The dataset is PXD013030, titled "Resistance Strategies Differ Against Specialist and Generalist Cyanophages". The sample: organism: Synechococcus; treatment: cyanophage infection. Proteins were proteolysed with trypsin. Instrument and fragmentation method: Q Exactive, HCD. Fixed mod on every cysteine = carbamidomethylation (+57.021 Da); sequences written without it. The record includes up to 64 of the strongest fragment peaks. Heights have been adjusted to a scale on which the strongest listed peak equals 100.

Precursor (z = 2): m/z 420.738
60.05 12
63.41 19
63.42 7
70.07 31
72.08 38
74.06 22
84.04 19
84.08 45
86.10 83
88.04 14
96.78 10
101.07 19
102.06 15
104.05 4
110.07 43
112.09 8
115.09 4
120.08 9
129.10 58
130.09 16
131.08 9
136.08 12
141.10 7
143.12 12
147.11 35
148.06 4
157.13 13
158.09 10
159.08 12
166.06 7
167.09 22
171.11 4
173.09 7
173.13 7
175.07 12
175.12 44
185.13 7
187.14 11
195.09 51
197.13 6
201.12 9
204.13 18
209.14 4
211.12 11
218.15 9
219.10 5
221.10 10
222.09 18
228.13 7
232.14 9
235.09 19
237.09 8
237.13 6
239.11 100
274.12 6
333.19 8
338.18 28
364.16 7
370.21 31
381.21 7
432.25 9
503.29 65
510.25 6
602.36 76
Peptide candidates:
1. THVAVTGR [99%]
PTMs: none
Formula: C35H61N13O11
Theoretical neutral mass: 839.4613 Da
Explained intensity: 46%
Termini: one end was not made by the enzyme
Ion assignments:
  175.12 y1
  232.14 y2
  333.19 y3
  432.25 y4
  503.29 y5
  602.36 y6
  370.21 y7++
  239.11 b2
  338.18 b3
  158.09 y1-NH3
  221.10 b2-H2O
  74.06 a1
  211.12 a2
  131.08 int. TG-CO
  143.12 int. VA-CO
  159.08 int. TG
  171.11 int. VA
  173.13 int. VT-CO
  201.12 int. VT
  209.14 int. HV-CO
  237.13 int. HV
  72.08 V immonium
  110.07 H immonium
  112.09 R-NH3 immonium